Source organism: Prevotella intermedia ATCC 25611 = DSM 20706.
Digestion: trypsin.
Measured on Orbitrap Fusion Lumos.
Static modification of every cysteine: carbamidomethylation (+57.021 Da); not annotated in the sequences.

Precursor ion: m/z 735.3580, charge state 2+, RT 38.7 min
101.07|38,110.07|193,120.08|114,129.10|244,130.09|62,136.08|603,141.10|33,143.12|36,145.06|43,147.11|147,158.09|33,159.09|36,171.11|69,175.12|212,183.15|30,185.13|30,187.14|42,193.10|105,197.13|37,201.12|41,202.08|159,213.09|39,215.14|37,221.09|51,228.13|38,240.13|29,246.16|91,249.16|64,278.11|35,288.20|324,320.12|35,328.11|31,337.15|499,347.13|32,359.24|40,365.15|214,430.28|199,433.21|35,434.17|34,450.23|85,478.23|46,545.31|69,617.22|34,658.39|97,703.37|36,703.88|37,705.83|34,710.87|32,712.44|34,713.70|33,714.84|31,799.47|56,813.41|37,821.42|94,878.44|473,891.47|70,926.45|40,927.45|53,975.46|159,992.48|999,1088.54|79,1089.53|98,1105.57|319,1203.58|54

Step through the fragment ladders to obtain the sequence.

With a charge of 2+, the precursor at m/z 735.3580 amounts to 1468.701 Da as a neutral molecule.

With water plus a proton (19.018) as the starting point, the y ladder from the C-terminus reads:
y1 175.12: +156.10 = R
y2 246.16: +71.04 = A
y3 359.24: +113.08 = L/I
y4 430.28: +71.04 = A
y5 545.31: +115.03 = D
y6 658.39: +113.08 = L/I
y7 821.42: +163.03 = M(+31.99)
y8 878.44: +57.02 = G
y9 992.48: +114.04 = N
y10 1105.57: +113.09 = L/I
Last y ion to whole peptide (MH+): 364.14 = a stretch that the mass alone does not identify

In the b series, reading runs from the N-terminus and begins at a proton (1.007):
b2 145.06: +144.05 = a gap that fits G + S (order open)
b3 202.08: +57.02 = G
b4 365.15: +163.07 = Y
b5 478.23: +113.08 = L/I

Putting the steps together: <gap 144.05>GYLNGM(+31.99)LDALAR. This is not a full sequence. Any L could be I.

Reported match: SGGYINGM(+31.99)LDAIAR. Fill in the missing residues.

- SG: calculated 144.053, observed 144.05
Peptide mass: 1468.698 Da (calculated).

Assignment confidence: 0.90
Identified fragments: imm Y at 136.08 | b2 at 145.06 | y1-NH3 at 158.09 | y1 at 175.12 | int. AI at 185.13 | int. GY-CO at 193.10 | b3 at 202.08 | int. GY at 221.09 | int. IN at 228.13 | y2 at 246.16 | int. GGY at 278.11 | a4 at 337.15 | b4-H2O at 347.13 | y3 at 359.24 | b4 at 365.15 | y4 at 430.28 | a5 at 450.23 | b5 at 478.23 | y5 at 545.31 | y6 at 658.39 | y7 at 821.42 | y8 at 878.44 | y9-NH3 at 975.46 | y9 at 992.48 | y10-NH3 at 1088.54 | y10 at 1105.57